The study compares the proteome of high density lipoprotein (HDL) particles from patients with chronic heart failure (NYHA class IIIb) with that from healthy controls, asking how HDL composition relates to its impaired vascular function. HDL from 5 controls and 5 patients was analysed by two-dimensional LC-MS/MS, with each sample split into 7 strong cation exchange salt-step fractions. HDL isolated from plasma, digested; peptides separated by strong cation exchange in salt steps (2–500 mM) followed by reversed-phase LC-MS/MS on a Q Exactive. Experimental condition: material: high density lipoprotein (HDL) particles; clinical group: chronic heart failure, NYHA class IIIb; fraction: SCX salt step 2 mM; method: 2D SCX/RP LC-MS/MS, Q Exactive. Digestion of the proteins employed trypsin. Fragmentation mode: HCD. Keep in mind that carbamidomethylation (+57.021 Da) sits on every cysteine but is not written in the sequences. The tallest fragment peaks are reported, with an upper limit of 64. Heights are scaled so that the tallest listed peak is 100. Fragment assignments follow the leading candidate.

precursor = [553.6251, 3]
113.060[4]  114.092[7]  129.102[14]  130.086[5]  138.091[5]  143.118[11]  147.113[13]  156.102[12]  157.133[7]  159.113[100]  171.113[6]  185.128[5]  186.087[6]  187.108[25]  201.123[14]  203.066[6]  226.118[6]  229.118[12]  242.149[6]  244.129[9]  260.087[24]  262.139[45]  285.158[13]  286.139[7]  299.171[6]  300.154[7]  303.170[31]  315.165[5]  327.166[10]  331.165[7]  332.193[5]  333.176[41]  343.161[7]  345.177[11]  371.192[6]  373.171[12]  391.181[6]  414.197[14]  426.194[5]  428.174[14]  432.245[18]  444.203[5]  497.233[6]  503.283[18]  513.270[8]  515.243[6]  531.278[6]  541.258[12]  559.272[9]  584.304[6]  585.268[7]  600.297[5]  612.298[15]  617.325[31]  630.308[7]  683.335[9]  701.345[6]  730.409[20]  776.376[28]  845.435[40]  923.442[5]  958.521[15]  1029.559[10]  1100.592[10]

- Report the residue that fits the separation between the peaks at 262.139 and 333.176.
  Here the gap is 71.037, a match for alanine (A) with its residue mass of 71.037.

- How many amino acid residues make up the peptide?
  17 residues.

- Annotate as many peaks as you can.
  129.102 y1-H2O
130.086 y1-NH3
143.118 internal-GI-CO
147.113 y1
157.133 internal-IA-CO
159.113 a2
171.113 internal-GI
185.128 internal-IA
186.087 internal-NA
187.108 b2
201.123 internal-LD-CO
203.066 internal-SD
229.118 internal-LD
242.149 internal-GIA
244.129 y2-H2O
260.087 internal-SDG
262.139 y2
285.158 internal-NAV
286.139 internal-DGI
299.171 internal-LNA
300.154 internal-ALD
315.165 y3-H2O
333.176 y3
343.161 internal-DLN
371.192 internal-AALD
373.171 internal-SDGI
414.197 internal-DLNA
428.174 b5-H2O
432.245 y4
503.283 y5
531.278 a6
541.258 b6-H2O
559.272 b6
600.297 y6-NH3
612.298 b7-H2O
617.325 y6
630.308 b7
683.335 b8-H2O
701.345 b8
730.409 y7
845.435 y8
958.521 y9
1029.559 y10
1100.592 y11

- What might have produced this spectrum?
  SVSDGIAALDLNAVAN[+0.9840]K (0.99)

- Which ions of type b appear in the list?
  b2, b6, b7 and b8.

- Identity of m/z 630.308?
  m/z 630.308 = b7; the first 7 residues (SVSDGIA), charge 1+.

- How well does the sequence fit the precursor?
  Error +0.7 ppm vs. calculated m/z 553.6247.

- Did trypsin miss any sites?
  No, none.